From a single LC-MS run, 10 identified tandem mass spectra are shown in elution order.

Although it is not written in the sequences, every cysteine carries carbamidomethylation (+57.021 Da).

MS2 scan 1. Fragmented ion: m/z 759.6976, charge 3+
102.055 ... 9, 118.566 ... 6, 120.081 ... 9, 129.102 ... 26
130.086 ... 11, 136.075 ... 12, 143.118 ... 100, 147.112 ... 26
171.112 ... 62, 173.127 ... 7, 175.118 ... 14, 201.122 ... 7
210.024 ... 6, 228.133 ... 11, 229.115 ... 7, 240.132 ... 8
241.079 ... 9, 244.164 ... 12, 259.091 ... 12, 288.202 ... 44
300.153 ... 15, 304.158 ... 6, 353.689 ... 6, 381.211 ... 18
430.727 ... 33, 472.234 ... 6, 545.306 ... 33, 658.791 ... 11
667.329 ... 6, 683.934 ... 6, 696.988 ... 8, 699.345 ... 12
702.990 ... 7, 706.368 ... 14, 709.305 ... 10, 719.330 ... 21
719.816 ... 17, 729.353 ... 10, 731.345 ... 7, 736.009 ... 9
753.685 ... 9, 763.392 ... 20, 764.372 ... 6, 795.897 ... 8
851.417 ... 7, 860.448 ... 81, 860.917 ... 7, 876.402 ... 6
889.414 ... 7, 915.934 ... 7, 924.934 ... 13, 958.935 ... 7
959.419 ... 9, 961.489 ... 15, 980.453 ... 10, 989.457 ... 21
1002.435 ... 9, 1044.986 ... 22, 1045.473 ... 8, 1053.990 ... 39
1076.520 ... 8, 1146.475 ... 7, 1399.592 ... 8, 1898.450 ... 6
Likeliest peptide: AVEEEEKEKEDTPGPLDSFK - 99%
Precursor mass error: +0.6 ppm
Identified fragments: y1 = 147.11, y3 = 381.21, y6 = 706.37, y6^2+ = 353.69, y7 = 763.39, y8 = 860.45, y8^2+ = 430.73, y9 = 961.49, y10 = 1076.52, y12^2+ = 667.33, y14^2+ = 795.90, y16^2+ = 924.93, y17^2+ = 989.46, y18^2+ = 1053.99, y18^3+ = 702.99, y19^3+ = 736.01, b2 = 171.11, b3 = 300.15, b11^2+ = 658.79, b12^2+ = 709.31, y1-H2O = 129.10, y1-NH3 = 130.09, y15-H2O^2+ = 851.42, y16-H2O^2+ = 915.93, y17-H2O^2+ = 980.45, y18-H2O^2+ = 1044.99, y18-NH3^2+ = 1045.47, b12-H2O = 1399.59, a2 = 143.12, parent-H2O^3+ = 753.69, internal VE-CO = 201.12, internal VE = 229.12, internal EE-H2O = 241.08, internal EE = 259.09, immonium E = 102.06, immonium F = 120.08

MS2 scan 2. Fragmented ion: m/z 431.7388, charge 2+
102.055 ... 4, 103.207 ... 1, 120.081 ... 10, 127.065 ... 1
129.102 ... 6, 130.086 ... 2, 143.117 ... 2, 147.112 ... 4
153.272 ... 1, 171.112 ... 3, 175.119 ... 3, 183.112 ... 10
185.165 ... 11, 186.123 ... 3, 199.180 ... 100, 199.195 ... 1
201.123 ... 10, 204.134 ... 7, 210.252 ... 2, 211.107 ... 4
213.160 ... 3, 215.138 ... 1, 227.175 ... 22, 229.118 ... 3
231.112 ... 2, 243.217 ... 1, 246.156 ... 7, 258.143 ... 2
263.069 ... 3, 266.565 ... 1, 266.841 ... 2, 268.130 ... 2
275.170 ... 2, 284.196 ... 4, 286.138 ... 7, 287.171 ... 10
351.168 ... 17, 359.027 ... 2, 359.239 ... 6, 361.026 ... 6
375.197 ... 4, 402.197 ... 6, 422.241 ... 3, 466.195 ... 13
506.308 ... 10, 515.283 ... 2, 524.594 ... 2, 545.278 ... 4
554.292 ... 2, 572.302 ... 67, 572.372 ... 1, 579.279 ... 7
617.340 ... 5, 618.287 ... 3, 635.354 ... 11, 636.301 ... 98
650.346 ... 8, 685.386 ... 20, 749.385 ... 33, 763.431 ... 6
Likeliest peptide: ILGLDM[+15.9949]GK - 99%
Precursor mass error: +0.1 ppm
Identified fragments: y1 = 147.11, y2 = 204.13, y3 = 351.17, y4 = 466.20, y5 = 579.28, y6 = 636.30, y7 = 749.39, y7^2+ = 375.20, b2 = 227.18, b3 = 284.20, y1-H2O = 129.10, y1-NH3 = 130.09, y2-H2O = 186.12, y3-CH4SO = 287.17, y4-CH4SO = 402.20, y5-CH4SO = 515.28, y6-CH4SO = 572.30, y6-H2O = 618.29, y7-CH4SO = 685.39, a2 = 199.18, internal LG-CO = 143.12, internal LG = 171.11, internal LD-CO = 201.12, internal LD = 229.12, internal DM[+15.9949] = 263.07, internal GLD = 286.14

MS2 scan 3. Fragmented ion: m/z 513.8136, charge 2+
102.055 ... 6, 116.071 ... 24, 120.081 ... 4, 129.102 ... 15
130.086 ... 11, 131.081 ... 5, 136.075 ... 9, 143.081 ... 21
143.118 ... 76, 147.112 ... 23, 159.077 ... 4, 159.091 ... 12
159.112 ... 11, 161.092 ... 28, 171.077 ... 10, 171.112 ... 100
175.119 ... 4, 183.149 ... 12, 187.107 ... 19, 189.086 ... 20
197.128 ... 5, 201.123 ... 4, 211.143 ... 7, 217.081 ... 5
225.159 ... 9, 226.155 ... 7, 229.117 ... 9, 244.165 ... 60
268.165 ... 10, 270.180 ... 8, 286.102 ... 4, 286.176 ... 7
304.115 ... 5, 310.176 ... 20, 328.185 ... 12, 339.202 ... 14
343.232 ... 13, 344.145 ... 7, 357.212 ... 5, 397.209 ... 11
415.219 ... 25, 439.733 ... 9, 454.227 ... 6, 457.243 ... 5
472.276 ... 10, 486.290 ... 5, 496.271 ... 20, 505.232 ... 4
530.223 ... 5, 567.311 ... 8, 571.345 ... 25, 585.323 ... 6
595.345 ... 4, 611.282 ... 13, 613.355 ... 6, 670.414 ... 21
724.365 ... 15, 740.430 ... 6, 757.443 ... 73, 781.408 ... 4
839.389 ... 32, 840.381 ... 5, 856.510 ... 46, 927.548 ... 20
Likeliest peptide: VAVSVVEVPK - 99%
Precursor mass error: +0.5 ppm
Identified fragments: y1 = 147.11, y2 = 244.17, y3 = 343.23, y4 = 472.28, y5 = 571.35, y5^2+ = 286.18, y6 = 670.41, y7 = 757.44, y8 = 856.51, y9 = 927.55, b2 = 171.11, b3 = 270.18, b4 = 357.21, y1-H2O = 129.10, y1-NH3 = 130.09, y2-H2O = 226.16, b4-H2O = 339.20, a2 = 143.12, internal VS-CO = 159.11, internal VS = 187.11, internal VP = 197.13, internal VE-CO = 201.12, internal VE = 229.12, internal VVE-H2O = 310.18, internal VVE = 328.19, internal SVVE = 415.22, immonium E = 102.06

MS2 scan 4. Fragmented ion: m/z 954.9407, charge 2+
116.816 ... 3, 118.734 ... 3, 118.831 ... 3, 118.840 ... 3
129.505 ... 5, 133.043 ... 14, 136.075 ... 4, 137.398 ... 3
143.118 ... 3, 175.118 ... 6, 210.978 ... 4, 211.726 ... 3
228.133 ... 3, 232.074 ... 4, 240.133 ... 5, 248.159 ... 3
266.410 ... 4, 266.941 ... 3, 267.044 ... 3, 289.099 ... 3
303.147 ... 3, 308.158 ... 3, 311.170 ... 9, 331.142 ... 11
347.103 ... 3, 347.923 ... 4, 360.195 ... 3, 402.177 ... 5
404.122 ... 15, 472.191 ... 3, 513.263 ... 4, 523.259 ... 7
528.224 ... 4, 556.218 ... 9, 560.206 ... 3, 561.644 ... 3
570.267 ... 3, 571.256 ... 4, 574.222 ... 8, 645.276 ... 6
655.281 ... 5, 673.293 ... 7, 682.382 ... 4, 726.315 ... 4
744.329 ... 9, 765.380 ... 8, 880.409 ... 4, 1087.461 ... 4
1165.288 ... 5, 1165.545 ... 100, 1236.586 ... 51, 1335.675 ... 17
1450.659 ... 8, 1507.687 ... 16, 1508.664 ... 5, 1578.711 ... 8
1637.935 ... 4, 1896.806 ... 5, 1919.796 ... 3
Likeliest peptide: GLCAGDVAPSTDLEYNAR - 99%
Precursor mass error: -0.8 ppm
Identified fragments: y1 = 175.12, y3 = 360.20, y4 = 523.26, y6 = 765.38, y7 = 880.41, y10 = 1165.55, y11 = 1236.59, y12 = 1335.68, y13 = 1450.66, y14 = 1507.69, y15 = 1578.71, b3 = 331.14, b4 = 402.18, b6 = 574.22, b7 = 673.29, b8 = 744.33, b6-H2O = 556.22, b7-H2O = 655.28, b8-H2O = 726.32, a2 = 143.12, a3 = 303.15, internal CA = 232.07, internal CAGD = 404.12, immonium C(cam) = 133.04, immonium Y = 136.08

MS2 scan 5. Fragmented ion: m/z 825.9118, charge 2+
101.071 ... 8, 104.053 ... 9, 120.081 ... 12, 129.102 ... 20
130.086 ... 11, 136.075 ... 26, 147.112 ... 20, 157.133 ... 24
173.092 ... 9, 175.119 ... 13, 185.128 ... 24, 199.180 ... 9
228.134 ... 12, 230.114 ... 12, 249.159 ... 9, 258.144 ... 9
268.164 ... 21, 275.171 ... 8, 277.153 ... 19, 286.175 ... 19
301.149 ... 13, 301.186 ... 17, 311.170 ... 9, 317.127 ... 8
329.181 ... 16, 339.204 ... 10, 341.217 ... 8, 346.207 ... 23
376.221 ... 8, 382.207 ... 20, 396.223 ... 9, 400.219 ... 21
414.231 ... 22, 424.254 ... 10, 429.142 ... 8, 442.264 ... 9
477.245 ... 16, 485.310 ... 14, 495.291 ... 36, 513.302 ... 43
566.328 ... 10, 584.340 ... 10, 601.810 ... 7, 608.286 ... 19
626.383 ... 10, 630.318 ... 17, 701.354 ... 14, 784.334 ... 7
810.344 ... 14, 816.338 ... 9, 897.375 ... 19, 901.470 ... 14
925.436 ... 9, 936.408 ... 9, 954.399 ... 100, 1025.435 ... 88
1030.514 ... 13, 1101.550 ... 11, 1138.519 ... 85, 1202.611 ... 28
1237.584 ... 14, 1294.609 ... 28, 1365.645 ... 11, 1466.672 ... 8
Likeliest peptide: AITAGVLAGSSDMMAQK - 99%
Precursor mass error: -1.6 ppm
Identified fragments: y1 = 147.11, y2 = 275.17, y3 = 346.21, y4 = 477.25, y5 = 608.29, y7 = 810.34, y8 = 897.38, y9 = 954.40, y10 = 1025.44, y11 = 1138.52, y12 = 1237.58, y13 = 1294.61, y14 = 1365.65, b2 = 185.13, b3 = 286.18, b5 = 414.23, b6 = 513.30, b7 = 626.38, y1-H2O = 129.10, y1-NH3 = 130.09, y2-NH3 = 258.14, y3-NH3 = 329.18, b3-H2O = 268.16, b4-H2O = 339.20, b5-H2O = 396.22, b6-H2O = 495.29, a2 = 157.13, internal TA = 173.09, internal AGV = 228.13, internal TAG = 230.11, internal AGVL = 341.22, immonium Q = 101.07, immonium M = 104.05
Further peaks fit a co-eluting peptide: SVDFTAESLAPEAASR (2+, m/z 825.90): y1 = 175.12, y6 = 630.32, y7 = 701.35, y9 = 901.47, y10 = 1030.51, y11 = 1101.55

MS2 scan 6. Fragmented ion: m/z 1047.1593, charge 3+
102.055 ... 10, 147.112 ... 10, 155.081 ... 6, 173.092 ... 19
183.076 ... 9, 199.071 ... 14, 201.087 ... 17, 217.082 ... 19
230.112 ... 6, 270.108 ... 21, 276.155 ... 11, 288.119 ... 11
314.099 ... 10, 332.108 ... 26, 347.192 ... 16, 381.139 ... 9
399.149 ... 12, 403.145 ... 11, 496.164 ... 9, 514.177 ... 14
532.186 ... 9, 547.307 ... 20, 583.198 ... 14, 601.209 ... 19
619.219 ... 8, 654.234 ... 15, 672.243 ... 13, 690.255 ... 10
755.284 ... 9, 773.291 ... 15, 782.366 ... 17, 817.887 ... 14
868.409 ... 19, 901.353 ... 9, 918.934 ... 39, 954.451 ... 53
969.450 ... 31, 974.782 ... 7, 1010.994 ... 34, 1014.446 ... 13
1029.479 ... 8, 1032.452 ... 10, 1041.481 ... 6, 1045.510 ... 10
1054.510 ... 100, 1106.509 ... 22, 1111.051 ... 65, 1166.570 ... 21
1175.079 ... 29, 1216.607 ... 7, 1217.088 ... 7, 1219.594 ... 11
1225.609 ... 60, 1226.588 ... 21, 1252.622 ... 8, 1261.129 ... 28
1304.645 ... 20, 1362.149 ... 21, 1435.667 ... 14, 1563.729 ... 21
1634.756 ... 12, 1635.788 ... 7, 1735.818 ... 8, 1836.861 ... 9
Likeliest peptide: EASEDSATQLSLATTAGASELHGSYDSLAEK - 99%
Precursor mass error: +2.7 ppm
Identified fragments: y1 = 147.11, y2 = 276.16, y3 = 347.19, y5 = 547.31, y9 = 969.45, y10 = 1106.51, y11 = 1219.59, y13 = 1435.67, y15 = 1563.73, y15^2+ = 782.37, y16 = 1634.76, y16^2+ = 817.89, y17 = 1735.82, y17^2+ = 868.41, y18 = 1836.86, y18^2+ = 918.93, y19^2+ = 954.45, y20^2+ = 1010.99, y21^2+ = 1054.51, y22^2+ = 1111.05, y23^2+ = 1175.08, y24^2+ = 1225.61, y25^2+ = 1261.13, y26^2+ = 1304.65, y27^2+ = 1362.15, b2 = 201.09, b3 = 288.12, b5 = 532.19, b6 = 619.22, b7 = 690.26, b10 = 1032.45, y21-H2O^2+ = 1045.51, y23-NH3^2+ = 1166.57, y24-H2O^2+ = 1216.61, y24-NH3^2+ = 1217.09, b2-H2O = 183.08, b3-H2O = 270.11, b4-H2O = 399.15, b5-H2O = 514.18, b6-H2O = 601.21, b7-H2O = 672.24, b8-H2O = 773.29, b9-H2O = 901.35, a1 = 102.06, a2 = 173.09, parent-NH3^3+ = 1041.48, internal SE-H2O = 199.07, internal SE = 217.08, internal TQ = 230.11, internal SED-H2O = 314.10, internal SED = 332.11, internal ASED = 403.15

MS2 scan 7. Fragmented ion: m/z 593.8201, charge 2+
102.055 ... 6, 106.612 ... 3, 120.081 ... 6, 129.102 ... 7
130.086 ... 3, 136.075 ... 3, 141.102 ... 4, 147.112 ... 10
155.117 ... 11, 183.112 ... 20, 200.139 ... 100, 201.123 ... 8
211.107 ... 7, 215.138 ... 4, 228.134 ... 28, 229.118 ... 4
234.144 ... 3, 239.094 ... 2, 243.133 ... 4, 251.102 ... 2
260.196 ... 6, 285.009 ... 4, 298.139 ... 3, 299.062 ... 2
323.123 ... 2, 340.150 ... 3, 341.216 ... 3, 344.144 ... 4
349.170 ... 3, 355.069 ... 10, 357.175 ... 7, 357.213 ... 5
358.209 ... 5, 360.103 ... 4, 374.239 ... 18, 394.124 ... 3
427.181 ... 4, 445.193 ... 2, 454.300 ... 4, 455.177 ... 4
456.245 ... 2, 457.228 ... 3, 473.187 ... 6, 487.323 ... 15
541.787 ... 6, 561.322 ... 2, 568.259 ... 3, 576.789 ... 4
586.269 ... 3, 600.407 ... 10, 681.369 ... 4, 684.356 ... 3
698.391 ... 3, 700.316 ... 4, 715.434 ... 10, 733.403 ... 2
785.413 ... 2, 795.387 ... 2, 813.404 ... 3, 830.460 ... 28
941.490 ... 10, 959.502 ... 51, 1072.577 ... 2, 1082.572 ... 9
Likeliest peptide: NLEDDILNLK - 99%
Precursor mass error: +1.3 ppm
Identified fragments: y1 = 147.11, y2 = 260.20, y3 = 374.24, y4 = 487.32, y5 = 600.41, y6 = 715.43, y7 = 830.46, y8 = 959.50, y9 = 1072.58, b2 = 228.13, b3 = 357.18, b6 = 700.32, b7 = 813.40, y1-H2O = 129.10, y1-NH3 = 130.09, y3-NH3 = 357.21, y8-H2O = 941.49, b2-NH3 = 211.11, b3-NH3 = 340.15, b4-NH3 = 455.18, b7-H2O = 795.39, a2 = 200.14, internal DI-CO = 201.12, internal LE-CO = 215.14, internal DI = 229.12, internal LE = 243.13, internal ILN = 341.22, internal DDI = 344.14, internal EDD = 360.10, internal ILNL = 454.30, internal DILN = 456.25, internal DDIL = 457.23, internal LEDD = 473.19, immonium E = 102.06

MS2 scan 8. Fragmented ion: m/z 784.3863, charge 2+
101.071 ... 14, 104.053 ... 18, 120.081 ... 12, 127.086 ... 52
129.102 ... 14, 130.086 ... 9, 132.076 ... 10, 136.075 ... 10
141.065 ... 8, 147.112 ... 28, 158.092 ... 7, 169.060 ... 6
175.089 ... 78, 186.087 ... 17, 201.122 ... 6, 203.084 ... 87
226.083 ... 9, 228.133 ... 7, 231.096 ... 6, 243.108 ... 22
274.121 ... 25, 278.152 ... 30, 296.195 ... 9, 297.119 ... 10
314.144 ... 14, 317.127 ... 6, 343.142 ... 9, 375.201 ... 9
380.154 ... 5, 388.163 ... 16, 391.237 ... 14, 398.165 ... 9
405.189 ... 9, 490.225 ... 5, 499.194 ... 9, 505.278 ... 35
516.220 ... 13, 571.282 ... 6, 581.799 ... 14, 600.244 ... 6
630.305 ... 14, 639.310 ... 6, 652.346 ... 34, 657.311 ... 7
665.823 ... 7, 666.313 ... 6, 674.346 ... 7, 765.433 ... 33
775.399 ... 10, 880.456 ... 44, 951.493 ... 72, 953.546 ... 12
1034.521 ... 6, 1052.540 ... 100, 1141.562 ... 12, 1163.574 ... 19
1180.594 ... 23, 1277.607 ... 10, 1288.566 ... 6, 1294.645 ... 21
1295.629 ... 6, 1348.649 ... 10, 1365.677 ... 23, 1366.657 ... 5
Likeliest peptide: AMANQTADLFNLMK - 99%
Precursor mass error: +2.9 ppm
Identified fragments: y1 = 147.11, y2 = 278.15, y3 = 391.24, y4 = 505.28, y5 = 652.35, y6 = 765.43, y7 = 880.46, y8 = 951.49, y9 = 1052.54, y10 = 1180.59, y11 = 1294.65, y12 = 1365.68, b2 = 203.08, b3 = 274.12, b4 = 388.16, b5 = 516.22, y1-H2O = 129.10, y1-NH3 = 130.09, y9-H2O = 1034.52, y10-NH3 = 1163.57, y10-H2O^2+ = 581.80, y11-NH3 = 1277.61, y11-NH3^2+ = 639.31, y12-NH3 = 1348.65, b5-NH3 = 499.19, b6-NH3 = 600.24, a2 = 175.09, internal AN-CO = 158.09, internal AN = 186.09, internal NL = 228.13, internal NQ = 243.11, internal ANQ = 314.14, internal MAN = 317.13, internal LFN = 375.20, internal DLFN = 490.23, immonium Q = 101.07, immonium M = 104.05, immonium F = 120.08

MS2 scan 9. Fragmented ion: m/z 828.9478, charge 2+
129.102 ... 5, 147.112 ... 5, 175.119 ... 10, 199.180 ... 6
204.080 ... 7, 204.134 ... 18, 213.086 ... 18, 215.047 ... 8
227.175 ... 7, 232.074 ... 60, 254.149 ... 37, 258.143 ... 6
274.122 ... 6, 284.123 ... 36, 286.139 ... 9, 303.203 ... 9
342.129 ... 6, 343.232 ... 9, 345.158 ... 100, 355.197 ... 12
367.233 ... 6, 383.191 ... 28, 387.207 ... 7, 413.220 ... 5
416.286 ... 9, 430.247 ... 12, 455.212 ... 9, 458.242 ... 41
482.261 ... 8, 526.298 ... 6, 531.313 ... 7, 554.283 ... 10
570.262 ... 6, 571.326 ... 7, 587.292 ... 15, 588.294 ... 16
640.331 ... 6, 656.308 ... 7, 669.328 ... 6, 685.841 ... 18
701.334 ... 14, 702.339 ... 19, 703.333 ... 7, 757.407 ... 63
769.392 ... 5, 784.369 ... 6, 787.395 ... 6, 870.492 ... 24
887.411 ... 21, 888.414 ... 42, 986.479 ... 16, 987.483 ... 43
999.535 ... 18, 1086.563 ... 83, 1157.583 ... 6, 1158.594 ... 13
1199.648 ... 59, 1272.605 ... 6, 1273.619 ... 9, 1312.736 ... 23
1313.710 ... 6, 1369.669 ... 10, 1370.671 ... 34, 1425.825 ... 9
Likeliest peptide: ACLILSELPEDLVGK - 99%
Precursor mass error: +0.4 ppm
Identified fragments: y1 = 147.11, y2 = 204.13, y3 = 303.20, y4 = 416.29, y5 = 531.31, y7 = 757.41, y8 = 870.49, y9 = 999.54, y10 = 1086.56, y11 = 1199.65, y12 = 1312.74, y13 = 1425.83, b2 = 232.07, b3 = 345.16, b4 = 458.24, b5 = 571.33, b7 = 787.40, y1-H2O = 129.10, b7-H2O = 769.39, a2 = 204.08, a4 = 430.25, internal LI-CO = 199.18, internal LI = 227.18, internal CL = 274.12, internal PED = 342.13, internal CLI = 387.21, internal LPED = 455.21, internal PEDLV = 554.28

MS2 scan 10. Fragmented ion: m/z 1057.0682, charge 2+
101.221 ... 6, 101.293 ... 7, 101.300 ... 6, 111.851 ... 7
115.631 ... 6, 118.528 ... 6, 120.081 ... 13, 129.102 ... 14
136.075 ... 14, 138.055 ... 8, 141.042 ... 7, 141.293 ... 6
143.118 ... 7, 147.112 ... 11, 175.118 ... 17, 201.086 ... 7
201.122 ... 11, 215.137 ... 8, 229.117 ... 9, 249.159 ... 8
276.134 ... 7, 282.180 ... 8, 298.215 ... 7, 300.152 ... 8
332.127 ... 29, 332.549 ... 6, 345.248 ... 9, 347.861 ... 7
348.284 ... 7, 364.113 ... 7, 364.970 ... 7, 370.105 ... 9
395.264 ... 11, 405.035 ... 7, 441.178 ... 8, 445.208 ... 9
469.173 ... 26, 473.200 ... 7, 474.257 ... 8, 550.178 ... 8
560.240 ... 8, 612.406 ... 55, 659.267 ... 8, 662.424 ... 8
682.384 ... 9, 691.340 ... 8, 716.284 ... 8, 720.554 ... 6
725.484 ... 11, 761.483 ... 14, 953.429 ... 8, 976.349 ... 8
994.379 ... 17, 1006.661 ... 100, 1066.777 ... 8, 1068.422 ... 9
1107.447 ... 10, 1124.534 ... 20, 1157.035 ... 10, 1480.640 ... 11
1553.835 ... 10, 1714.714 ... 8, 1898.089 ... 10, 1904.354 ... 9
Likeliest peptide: MEALDTM[+15.9949]DAIPAILPAVVVK - 90%
Precursor mass error: +0.4 ppm
Identified fragments: y1 = 147.11, y3 = 345.25, y6 = 612.41, y7 = 725.48, y10 = 1006.66, b3 = 332.13, b4 = 445.21, b5 = 560.24, b9 = 994.38, y1-H2O = 129.10, internal AIP = 282.18, internal ALD = 300.15, internal DTM[+15.9949] = 364.11, internal IPAI = 395.26

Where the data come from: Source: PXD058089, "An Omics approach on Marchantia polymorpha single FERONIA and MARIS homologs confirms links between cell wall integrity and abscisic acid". The sample originates from Marchantia polymorpha. Sample conditions: run type: fraction series; material: thallus with rhizoids; pooled conditions: Tak-1, Tak-2, Mpfer-1, Mpmri-1; extract: strong cation exchange fractionation; fraction: SCX fraction 5. Proteins were digested with trypsin. Spectra were acquired by HCD fragmentation; the instrument was Q Exactive Plus.